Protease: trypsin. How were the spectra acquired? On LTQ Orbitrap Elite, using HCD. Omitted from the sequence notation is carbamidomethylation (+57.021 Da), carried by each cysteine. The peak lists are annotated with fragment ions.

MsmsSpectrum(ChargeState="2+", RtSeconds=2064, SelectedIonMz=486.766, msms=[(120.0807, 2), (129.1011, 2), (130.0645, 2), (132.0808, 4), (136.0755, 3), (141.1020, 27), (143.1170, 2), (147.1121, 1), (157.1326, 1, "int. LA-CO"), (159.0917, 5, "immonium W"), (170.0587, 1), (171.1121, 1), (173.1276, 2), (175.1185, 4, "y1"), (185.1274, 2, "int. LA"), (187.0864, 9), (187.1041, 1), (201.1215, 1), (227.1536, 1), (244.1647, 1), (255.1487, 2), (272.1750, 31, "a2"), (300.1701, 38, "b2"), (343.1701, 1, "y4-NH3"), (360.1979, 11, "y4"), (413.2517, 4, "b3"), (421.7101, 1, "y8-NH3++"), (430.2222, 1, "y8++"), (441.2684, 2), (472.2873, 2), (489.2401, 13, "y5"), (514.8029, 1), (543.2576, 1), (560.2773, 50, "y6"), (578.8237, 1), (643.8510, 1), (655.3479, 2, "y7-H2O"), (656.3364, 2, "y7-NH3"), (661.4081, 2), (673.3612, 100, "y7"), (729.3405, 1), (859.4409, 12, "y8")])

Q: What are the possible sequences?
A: LWLAEGGAR
Reliability: very strong, 99%

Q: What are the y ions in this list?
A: y1, y4, y5, y6, y7 and y8.